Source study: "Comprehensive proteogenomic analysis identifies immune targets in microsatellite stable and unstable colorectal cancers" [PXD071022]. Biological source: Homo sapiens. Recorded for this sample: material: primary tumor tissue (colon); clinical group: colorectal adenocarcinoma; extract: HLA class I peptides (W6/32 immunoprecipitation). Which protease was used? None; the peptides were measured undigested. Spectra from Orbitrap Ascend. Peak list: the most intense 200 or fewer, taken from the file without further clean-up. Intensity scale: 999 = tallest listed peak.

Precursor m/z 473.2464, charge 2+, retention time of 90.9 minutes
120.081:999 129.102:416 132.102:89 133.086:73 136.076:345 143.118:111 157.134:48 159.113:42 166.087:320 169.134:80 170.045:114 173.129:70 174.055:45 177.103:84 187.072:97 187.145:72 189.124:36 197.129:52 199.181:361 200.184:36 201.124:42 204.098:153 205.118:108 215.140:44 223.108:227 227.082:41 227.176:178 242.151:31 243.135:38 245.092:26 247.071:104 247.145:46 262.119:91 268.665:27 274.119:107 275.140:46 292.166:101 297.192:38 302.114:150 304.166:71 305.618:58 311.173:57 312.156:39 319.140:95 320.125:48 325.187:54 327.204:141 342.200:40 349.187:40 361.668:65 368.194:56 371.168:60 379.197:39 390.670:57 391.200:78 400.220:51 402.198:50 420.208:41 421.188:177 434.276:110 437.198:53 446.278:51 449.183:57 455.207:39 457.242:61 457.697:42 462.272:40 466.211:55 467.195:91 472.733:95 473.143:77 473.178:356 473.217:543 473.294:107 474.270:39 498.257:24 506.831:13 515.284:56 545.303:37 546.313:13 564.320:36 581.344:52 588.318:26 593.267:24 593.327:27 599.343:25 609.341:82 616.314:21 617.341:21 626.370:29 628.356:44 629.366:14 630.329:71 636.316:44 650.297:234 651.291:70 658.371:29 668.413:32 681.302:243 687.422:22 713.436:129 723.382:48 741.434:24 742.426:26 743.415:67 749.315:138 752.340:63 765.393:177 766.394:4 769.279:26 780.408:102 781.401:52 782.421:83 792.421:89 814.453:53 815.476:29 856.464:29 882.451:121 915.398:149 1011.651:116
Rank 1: YKGIFNGF (firm, 99%)
PTMs: none; Elemental formula: C47H64N10O11; Monoisotopic mass: 944.4756 Da; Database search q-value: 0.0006; Protein: Solute carrier family 25 member 3 (SLC25A3, Q00325); Residues: 100-107; Organism: Homo sapiens; Precursor neutral mass: 944.478 Da
Peak assignments: y1 166.087 | y2 223.108 | y7 782.421 | b2 292.166 | b3 349.187 | b4 462.272 | b5 609.341 | b6 723.382 | b7 780.408 | y3-H2O 319.140 | y3-NH3 320.125 | y4-H2O 466.211 | y4-NH3 467.195 | y7-NH3 765.393 | b2-NH3 275.140 | a4 434.276 | a5 581.344 | internal-KGIF 446.278 | imm(F) 120.081 | imm(Y) 136.076 | y7-NH3 isotope 766.394